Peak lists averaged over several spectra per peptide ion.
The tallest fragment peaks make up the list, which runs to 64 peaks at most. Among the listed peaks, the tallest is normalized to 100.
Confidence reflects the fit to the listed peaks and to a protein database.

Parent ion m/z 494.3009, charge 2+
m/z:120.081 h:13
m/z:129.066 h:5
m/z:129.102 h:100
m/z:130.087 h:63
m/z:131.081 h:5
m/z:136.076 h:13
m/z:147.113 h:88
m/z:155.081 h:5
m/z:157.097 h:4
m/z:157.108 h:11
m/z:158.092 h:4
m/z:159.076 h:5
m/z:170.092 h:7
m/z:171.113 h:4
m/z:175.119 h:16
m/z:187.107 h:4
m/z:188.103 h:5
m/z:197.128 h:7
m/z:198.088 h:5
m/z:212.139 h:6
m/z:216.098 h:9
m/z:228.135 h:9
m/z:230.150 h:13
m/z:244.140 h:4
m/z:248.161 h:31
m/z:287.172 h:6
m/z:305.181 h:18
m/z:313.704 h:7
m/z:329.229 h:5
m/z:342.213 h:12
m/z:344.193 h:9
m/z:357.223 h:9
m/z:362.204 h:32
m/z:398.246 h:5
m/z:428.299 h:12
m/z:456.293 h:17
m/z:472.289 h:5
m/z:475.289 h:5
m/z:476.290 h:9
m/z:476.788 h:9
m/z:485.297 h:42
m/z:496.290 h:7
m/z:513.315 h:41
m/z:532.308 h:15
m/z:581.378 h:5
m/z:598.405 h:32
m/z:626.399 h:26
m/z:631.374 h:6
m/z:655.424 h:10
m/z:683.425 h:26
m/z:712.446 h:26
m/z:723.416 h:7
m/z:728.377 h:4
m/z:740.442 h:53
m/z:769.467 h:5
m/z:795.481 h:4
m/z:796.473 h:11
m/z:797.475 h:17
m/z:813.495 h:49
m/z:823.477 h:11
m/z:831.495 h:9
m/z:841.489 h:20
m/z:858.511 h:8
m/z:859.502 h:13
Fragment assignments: y1-H2O at 129.102, y1-NH3 at 130.087, int GT-CO at 131.081, y1 at 147.113, int VG at 157.097, int GT at 159.076, int GL at 171.113, int GGT-H2O at 198.088, int GGT at 216.098, int GLG at 228.135, y2-H2O at 230.150, b2 at 244.140, y2 at 248.161, y3-H2O at 287.172, y3 at 305.181, b6 2+ at 313.704, a3 at 329.229, b7 2+ at 342.213, y4-H2O at 344.193, b3 at 357.223, y4 at 362.204, a4 at 428.299, b4 at 456.293, y5 at 475.289, prec-H2O 2+ at 485.297, b5-NH3 at 496.290, b5 at 513.315, y6 at 532.308, a6 at 598.405, b6 at 626.399, y7 at 631.374, a7 at 655.424, b7 at 683.425, a8 at 712.446, b8-NH3 at 723.416, b8 at 740.442, a9 at 813.495, b9-H2O at 823.477, y9 at 831.495, b9 at 841.489
What it could be:
* RSLVGLGGTK: high, 99%
Modified residues: none | Elemental formula: C42H78N14O13 | Intensity explained: 82% | Backbone bonds with an ion: 9 of 9 | Taxon: Homo sapiens | Residues the ladder does not order: none

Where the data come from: The sample under study is from Homo sapiens. The peptide ions were fragmented by HCD.